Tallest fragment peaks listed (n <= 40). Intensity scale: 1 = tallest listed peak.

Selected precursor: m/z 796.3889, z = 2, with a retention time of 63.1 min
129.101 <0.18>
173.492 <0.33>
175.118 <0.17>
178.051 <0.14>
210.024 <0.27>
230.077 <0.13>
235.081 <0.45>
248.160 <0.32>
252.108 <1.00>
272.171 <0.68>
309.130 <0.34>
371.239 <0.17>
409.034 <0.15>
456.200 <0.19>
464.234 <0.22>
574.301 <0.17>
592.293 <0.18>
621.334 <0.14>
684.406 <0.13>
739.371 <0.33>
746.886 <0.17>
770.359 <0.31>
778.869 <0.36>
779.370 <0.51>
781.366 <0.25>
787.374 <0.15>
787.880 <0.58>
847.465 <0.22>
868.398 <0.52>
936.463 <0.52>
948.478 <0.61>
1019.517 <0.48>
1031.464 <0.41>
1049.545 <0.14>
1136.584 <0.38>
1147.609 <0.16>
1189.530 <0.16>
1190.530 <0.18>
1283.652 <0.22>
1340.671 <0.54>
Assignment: NHGFSLGSTVQSETK, probability 99%
Modified residues: none
Calculated monoisotopic mass: 1590.7638 Da
Backbone bonds with an ion: 9 of 14
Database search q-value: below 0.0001
Protein: Guanylate-binding protein 3 (Gbp3, Q61107)
Protein's organism: Mus musculus
Neutral mass: 1590.763 Da
What each peak is: 252.11 [b2]; 787.88 [p-NH3++]; 1340.67 [y13]; 936.46 [y9]; 235.08 [b2-NH3]; 1136.58 [y11]; 309.13 [b3]; 739.37 [y14++]; 248.16 [y2]; 1283.65 [y12]; 464.23 [y4]; 456.20 [b4]; 592.29 [y5]; 129.10 [y1-H2O]; 787.37 [p-H2O++]; 1049.55 [y10]

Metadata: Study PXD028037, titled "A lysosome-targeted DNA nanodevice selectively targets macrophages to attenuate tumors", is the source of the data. Source species: Mus musculus. The digest was prepared with trypsin. Which instrument and fragmentation? Orbitrap Fusion Lumos and HCD.